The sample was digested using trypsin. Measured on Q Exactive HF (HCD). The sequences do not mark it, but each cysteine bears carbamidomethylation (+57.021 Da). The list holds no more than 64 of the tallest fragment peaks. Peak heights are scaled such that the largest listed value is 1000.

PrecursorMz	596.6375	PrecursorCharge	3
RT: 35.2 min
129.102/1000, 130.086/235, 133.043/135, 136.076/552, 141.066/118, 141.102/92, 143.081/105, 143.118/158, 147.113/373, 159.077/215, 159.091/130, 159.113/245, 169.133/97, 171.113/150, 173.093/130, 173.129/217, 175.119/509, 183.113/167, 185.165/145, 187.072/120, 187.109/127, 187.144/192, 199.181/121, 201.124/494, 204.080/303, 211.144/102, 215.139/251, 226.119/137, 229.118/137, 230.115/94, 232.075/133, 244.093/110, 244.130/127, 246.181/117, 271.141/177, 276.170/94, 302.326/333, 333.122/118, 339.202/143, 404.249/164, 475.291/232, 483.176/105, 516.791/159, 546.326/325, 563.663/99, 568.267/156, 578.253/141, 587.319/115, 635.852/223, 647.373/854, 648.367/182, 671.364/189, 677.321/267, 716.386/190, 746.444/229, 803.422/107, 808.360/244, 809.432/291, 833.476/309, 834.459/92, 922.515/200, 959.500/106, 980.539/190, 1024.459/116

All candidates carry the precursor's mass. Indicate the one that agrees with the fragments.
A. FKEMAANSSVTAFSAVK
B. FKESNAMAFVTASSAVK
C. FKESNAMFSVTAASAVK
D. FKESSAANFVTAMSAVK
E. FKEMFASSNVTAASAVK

(C)

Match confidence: 99%
Marked peaks: 129.10 is y1-H2O | 130.09 is y1-NH3 | 147.11 is y1 | 159.11 is y3 2+ | 226.12 is int(TAA-H2O) | 230.12 is int(AAS) | 244.13 is int(TAA) | 246.18 is y2 | 276.17 is b2 | 404.25 is y4 | 475.29 is y5 | 546.33 is y6 | 647.37 is y7 | 677.32 is b6 | 746.44 is y8 | 808.36 is b7 | 833.48 is y9 | 980.54 is y10 | 1024.46 is b9-H2O